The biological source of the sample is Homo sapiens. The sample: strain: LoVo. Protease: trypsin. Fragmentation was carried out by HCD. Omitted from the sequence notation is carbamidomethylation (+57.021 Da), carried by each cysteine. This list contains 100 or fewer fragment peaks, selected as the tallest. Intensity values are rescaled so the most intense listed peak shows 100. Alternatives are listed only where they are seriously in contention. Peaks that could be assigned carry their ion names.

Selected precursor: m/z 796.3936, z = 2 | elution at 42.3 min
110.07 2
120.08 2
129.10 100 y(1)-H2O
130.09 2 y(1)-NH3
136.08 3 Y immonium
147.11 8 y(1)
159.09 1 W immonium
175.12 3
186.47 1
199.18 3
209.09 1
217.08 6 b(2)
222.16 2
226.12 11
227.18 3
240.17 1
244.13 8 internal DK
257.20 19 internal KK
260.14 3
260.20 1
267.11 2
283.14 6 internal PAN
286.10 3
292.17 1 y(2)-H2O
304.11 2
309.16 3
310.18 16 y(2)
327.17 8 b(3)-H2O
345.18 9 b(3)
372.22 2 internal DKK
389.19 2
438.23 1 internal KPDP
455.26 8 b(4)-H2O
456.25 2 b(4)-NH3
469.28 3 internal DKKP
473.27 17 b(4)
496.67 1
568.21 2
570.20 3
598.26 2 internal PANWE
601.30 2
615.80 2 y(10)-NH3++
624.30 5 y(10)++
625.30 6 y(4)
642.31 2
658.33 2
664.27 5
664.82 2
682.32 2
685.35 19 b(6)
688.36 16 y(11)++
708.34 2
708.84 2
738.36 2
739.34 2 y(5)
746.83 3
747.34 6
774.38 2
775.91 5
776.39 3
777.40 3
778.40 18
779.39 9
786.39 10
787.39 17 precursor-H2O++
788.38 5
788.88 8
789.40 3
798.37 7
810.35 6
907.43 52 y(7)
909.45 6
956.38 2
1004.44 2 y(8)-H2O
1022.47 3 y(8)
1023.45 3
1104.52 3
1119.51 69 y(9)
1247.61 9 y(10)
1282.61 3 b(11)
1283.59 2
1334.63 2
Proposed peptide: TDKKPDPANWEYK (very strong)
Precursor mass error: +3.0 ppm; Matched intensity: 71%; Bonds covered: 9 of 12; Species: Homo sapiens; Residues the ladder does not order: T1-D2, P7-A8, W10-E11